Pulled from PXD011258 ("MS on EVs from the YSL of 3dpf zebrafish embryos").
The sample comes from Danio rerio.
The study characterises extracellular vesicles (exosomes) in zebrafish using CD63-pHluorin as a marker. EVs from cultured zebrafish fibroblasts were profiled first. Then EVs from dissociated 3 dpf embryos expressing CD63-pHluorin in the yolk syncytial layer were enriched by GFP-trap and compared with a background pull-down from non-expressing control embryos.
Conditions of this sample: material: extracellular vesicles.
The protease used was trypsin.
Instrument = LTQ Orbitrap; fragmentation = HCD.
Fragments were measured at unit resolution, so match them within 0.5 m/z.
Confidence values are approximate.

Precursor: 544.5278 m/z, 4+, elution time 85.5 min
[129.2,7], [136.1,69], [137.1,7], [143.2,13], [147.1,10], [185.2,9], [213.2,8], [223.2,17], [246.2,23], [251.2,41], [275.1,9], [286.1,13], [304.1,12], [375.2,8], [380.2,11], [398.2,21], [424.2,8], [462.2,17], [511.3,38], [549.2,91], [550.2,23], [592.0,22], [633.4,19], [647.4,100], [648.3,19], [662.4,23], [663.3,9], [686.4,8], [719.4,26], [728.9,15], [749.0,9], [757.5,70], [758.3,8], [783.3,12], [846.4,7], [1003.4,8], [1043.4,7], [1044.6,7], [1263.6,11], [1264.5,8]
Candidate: HLFIPFSHEGQYGISSEVK
Estimated confidence: near certain
Modified residues: none
Mass error: +1.1 ppm
Bonds covered: 11 of 18
Source protein: Apolipoprotein B-100 (apoba, A0A8N7T7N7)
Protein positions: 253-271
Species: Danio rerio
Measured neutral mass: 2174.082 Da
Order not fixed by the main ion series: H1-L2, P5-Q11
Peaks accounted for:
ion	m/z
y1	147.1
y2	246.2
y3	375.2
y4	462.2
y5	549.2
y5^2+	275.1
y6	662.4
y7	719.4
b2	251.2
b3	398.2
b4	511.3
b11^2+	647.4
b12^2+	728.9
b13^2+	757.5
y1-H2O	129.2
b3-H2O	380.2
a2	223.2
immonium Y	136.1
y5 isotope	550.2
y6 isotope	663.3